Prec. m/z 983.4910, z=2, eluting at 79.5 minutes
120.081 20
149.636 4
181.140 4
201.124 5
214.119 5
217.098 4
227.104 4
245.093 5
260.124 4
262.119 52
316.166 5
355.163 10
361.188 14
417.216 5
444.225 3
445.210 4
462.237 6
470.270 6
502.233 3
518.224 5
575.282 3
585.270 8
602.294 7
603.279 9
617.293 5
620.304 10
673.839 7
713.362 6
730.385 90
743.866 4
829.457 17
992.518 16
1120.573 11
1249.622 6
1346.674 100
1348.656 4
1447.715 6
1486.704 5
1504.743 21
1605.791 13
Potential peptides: {"FNVTGTPEQYVPYSTTR[Label:13C(6)]": "confident"}
PTMs: a heavy SILAC label on R17
Bond coverage: 12 of 16
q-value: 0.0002
Observed mass: 1964.967 Da
Fragment annotation:
120.081 20 immonium F
149.636 4 n/a
181.140 4 y1
201.124 5 int. VT
214.119 5 int. NV
217.098 4 n/a
227.104 4 int. PE
245.093 5 b2-NH3
260.124 4 int. TGT
262.119 52 b2
316.166 5 n/a
355.163 10 int. PEQ
361.188 14 b3
417.216 5 n/a
444.225 3 b4-H2O
445.210 4 b4-NH3
462.237 6 b4
470.270 6 y4
502.233 3 b5-NH3
518.224 5 int. PEQY
575.282 3 n/a
585.270 8 n/a
602.294 7 b6-H2O
603.279 9 b6-NH3
617.293 5 int. PEQYV
620.304 10 b6
673.839 7 y11^2
713.362 6 y6-NH3
730.385 90 y6
743.866 4 y13-H2O^2
829.457 17 y7
992.518 16 y8
1120.573 11 y9
1249.622 6 y10
1346.674 100 y11
1348.656 4 n/a
1447.715 6 y12
1486.704 5 n/a
1504.743 21 y13
1605.791 13 y14

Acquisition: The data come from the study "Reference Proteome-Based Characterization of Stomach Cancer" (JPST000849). Origin (species): Homo sapiens. Experimental condition: strain: SNU-16; material: cells; health: stomach cancer; fraction: fraction 6. Protease: trypsin. Acquisition details: instrument Q Exactive, fragmentation HCD.